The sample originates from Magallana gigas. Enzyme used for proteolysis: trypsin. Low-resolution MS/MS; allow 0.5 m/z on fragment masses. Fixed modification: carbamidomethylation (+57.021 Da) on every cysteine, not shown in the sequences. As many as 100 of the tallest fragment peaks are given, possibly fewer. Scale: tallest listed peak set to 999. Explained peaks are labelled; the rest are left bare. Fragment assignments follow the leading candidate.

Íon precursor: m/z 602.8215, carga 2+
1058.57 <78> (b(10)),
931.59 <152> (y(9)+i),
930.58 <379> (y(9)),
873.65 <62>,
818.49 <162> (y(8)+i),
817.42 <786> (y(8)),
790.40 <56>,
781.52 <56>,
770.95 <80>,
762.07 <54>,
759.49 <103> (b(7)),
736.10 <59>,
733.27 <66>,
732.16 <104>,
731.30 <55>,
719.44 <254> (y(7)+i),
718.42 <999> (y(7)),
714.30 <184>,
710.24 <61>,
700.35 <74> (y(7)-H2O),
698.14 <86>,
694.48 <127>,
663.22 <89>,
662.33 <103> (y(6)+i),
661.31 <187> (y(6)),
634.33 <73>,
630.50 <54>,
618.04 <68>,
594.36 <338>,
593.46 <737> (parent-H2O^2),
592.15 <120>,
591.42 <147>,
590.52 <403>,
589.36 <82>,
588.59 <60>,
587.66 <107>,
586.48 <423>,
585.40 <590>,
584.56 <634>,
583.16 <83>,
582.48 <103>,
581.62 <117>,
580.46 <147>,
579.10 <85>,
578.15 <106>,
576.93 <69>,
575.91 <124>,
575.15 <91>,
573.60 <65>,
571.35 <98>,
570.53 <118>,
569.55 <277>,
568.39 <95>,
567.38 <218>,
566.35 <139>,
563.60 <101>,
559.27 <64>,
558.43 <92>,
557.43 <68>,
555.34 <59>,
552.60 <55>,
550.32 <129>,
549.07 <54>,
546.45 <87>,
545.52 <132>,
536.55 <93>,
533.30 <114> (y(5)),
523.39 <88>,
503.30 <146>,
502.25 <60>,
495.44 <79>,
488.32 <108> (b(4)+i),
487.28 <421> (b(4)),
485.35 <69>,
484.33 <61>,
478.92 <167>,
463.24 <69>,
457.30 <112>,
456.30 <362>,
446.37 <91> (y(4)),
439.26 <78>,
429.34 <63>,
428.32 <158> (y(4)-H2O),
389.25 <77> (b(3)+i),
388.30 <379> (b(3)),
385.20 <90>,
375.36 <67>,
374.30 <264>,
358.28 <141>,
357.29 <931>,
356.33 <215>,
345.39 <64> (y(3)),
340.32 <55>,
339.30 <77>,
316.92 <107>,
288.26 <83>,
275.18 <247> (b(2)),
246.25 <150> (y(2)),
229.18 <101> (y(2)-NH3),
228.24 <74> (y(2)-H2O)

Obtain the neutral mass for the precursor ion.
1203.628 Da, i.e. (m/z − 1.00728) × 2.

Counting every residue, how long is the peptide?
Its length is 11 residues.

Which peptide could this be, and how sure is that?
- NCLVGQSTVVK, 0.99

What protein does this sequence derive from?
non-specific protein-tyrosine kinase (CGI_10015507, K1QIS8), residues 395 to 405; it is shared, with other genes numbering 2.

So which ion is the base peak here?
Identity of m/z 718.42: y(7) - the last 7 residues (GQSTVVK), charge 1+.